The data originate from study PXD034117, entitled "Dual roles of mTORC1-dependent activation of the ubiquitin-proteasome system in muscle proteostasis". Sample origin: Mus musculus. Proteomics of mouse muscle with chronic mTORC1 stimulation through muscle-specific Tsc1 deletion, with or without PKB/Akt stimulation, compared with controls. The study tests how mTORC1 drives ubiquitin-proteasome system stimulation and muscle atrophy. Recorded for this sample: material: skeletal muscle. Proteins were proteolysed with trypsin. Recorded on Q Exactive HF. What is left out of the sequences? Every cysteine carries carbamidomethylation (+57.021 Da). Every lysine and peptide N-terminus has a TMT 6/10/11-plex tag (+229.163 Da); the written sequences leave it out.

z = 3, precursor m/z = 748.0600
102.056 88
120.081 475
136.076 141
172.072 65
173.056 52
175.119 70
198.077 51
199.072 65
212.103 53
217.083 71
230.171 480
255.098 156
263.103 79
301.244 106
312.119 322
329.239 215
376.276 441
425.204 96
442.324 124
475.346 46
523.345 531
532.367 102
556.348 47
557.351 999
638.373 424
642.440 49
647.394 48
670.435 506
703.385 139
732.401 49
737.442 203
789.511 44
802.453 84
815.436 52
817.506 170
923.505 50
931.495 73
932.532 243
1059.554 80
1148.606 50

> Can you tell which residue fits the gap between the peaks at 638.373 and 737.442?
Taking the difference yields 99.069, in agreement with valine (V), residue mass 99.068.

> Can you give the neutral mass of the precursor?
The expression (m/z − 1.00728) × 3 evaluates to 2241.158 Da.

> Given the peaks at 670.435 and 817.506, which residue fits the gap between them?
For a gap of 147.071, the match is phenylalanine (F), with residue mass 147.068.

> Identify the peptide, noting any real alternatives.
VIDIFDTDGNGEVDFK
Posterior probability: 0.99

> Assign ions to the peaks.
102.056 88 immonium E
120.081 475 immonium F
136.076 141 ?
172.072 65 int GN
173.056 52 int DG
175.119 70 ?
198.077 51 ?
199.072 65 int DT-H2O
212.103 53 ?
217.083 71 int DT
230.171 480 intact tag
255.098 156 ?
263.103 79 int FD
301.244 106 a1
312.119 322 ?
329.239 215 b1
376.276 441 y1
425.204 96 ?
442.324 124 b2
475.346 46 ?
523.345 531 y2
532.367 102 ?
556.348 47 ?
557.351 999 b3
638.373 424 y3
642.440 49 a4
647.394 48 ?
670.435 506 b4
703.385 139 ?
732.401 49 ?
737.442 203 y4
789.511 44 a5
802.453 84 ?
815.436 52 ?
817.506 170 b5
923.505 50 y6
931.495 73 ?
932.532 243 b6
1059.554 80 ?
1148.606 50 b8

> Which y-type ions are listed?
y1, y2, y3, y4 and y6.